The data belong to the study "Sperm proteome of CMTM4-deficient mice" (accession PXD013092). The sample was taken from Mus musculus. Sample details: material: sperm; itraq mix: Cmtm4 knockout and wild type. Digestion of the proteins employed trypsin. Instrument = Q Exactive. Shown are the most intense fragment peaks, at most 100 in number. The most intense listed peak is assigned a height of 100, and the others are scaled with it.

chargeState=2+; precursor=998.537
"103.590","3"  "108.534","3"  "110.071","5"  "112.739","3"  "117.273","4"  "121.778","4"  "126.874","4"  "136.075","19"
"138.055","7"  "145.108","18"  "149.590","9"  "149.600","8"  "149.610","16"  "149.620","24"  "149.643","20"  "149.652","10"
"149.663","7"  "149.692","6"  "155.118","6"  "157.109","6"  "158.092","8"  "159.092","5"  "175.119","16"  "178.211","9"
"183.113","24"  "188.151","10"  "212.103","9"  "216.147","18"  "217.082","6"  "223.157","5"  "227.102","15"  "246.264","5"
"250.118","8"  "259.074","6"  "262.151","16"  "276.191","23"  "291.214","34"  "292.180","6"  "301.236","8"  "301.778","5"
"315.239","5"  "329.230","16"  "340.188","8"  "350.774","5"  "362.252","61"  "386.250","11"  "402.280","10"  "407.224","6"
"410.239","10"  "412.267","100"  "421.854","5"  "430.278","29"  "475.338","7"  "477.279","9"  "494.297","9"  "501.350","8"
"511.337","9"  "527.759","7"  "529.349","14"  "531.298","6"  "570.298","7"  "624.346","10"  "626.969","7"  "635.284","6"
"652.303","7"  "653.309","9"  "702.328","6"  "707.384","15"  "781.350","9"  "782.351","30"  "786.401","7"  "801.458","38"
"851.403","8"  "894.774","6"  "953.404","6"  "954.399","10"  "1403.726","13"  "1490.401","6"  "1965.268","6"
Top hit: (itraq4)-ALTVPELTQQM(ox)FDAK(itraq4)
How sure: almost certain
Modified residues: an iTRAQ 4-plex tag on the N-terminus, oxidation on M11 and an iTRAQ 4-plex tag on K15; Molecular formula: C83[13C]6H146N20[15N]2O27S; Calculated mass: 1995.0590 Da; Share of listed intensity explained: 41%; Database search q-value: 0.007; Order taken from the database: P5-M11
Assignments: 145.108: intact tag, 188.151: a1, 216.147: b1, 291.214: y1, 301.236: a2, 329.230: b2, 340.188: int(PEL), 362.252: y2, 402.280: a3, 412.267: b3-18, 430.278: b3, 477.279: y3, 501.350: a4, 511.337: b4-18, 529.349: b4, 624.346: y4, 707.384: y5-64, 1403.726: y11-64